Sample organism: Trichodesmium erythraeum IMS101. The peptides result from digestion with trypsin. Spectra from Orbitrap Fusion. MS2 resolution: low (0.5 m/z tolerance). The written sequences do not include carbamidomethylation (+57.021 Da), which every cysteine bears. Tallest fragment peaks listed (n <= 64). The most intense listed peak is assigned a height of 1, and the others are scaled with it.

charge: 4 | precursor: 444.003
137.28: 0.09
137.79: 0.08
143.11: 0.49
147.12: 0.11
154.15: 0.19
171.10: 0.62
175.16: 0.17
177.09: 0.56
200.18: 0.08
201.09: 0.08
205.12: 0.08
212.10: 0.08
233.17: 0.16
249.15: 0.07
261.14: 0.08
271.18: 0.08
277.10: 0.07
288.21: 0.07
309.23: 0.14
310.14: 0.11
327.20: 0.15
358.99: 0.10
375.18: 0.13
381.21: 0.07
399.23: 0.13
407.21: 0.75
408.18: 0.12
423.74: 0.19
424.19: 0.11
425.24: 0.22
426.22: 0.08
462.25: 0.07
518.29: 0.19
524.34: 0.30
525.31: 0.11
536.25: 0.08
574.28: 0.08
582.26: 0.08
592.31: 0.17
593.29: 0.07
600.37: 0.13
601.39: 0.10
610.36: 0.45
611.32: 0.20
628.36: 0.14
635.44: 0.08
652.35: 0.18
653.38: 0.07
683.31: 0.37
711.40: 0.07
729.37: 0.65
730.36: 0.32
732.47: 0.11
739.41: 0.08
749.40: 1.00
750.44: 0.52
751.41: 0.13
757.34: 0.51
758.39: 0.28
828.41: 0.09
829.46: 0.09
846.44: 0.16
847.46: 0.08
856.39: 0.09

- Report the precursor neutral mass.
  1771.983 Da, found by subtracting 1.00728 from the m/z and multiplying the difference by 4.

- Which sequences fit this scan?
  AVELRPNFPPQVHIR 99%

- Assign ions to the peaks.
    175.16 y1 +R
  288.21 y2 +I
  425.24 y3 +H
  524.34 y4 +V
  652.35 y5 +Q
  749.40 y6 +P
  375.18 y6++
  846.44 y7 +P
  423.74 y7++
  171.10 b2 +AV
  271.18 y2-NH3
  407.21 y3-H2O
  635.44 y5-NH3
  829.46 y7-NH3
  143.11 a2
  426.22 y3 13C
  525.31 y4 13C
  653.38 y5 13C
  750.44 y6 13C
  847.46 y7 13C

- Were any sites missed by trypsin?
  There are none.

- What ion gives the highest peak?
  The signal at m/z 749.40 corresponds to y6, namely the last 6 residues (PQVHIR), charge 1+.

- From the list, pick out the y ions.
  y1, y2, y3, y4, y5, y6 and y7.